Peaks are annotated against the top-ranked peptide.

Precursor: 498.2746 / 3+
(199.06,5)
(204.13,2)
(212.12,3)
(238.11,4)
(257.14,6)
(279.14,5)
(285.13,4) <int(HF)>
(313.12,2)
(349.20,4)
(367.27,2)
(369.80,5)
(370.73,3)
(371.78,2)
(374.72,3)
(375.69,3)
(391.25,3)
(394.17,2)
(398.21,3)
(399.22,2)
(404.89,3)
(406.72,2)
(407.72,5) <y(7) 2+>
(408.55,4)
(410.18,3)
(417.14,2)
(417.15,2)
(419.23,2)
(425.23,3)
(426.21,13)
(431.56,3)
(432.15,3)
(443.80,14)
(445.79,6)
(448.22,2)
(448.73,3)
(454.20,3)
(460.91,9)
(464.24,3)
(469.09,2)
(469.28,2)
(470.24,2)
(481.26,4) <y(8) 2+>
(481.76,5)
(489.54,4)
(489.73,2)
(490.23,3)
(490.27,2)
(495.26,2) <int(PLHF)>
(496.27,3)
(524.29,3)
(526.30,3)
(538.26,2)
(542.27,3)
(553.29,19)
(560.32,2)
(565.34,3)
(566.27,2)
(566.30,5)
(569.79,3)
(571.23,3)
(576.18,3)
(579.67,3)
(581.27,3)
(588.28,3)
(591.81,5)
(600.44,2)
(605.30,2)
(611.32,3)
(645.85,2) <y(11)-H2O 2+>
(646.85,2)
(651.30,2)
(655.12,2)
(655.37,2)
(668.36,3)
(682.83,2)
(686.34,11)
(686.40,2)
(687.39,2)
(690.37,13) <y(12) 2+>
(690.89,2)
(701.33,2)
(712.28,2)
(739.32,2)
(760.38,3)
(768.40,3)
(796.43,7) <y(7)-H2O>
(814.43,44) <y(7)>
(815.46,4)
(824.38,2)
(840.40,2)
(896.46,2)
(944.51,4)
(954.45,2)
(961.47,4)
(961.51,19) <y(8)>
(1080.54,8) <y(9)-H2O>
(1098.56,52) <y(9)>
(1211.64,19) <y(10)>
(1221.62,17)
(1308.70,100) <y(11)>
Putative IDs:
1. IAPLHFPIREDGK (99%)
Theoretical neutral mass: 1491.8198 Da; Matched intensity: 47%; Cleavages seen: 6 of 12; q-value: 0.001; Precursor neutral mass: 1491.802 Da; Order not shown by the fragments: P7-K13

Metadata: Proteins were cut into peptides with trypsin.